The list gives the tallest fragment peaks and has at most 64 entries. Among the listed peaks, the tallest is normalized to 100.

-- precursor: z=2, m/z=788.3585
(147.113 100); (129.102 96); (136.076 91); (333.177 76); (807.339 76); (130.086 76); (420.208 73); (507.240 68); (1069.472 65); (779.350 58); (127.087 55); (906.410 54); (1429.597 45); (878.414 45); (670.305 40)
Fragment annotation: y1 +K = 147.113; y3 +GE = 333.177; y4 +S = 420.208; y5 +S = 507.240; y6 +Y = 670.305; b7 = 807.339; b8 +V = 906.410; b9 +Y = 1069.472; b13 = 1429.597; y1-18 = 129.102; y1-17 = 130.086; a8 = 878.414; precursor-18^2 = 779.350; imm Y = 136.076
Putative peptide: [Carbamidomethyl]-RASTSSC[Carbamidomethyl]VYSSGEK, probability 0.35

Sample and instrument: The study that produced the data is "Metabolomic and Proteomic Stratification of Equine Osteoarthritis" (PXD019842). Sample: Equus caballus. Experimental condition: material: synovial fluid; extract: ProteoMiner depleted. Digested with trypsin. Spectrometer: Q Exactive.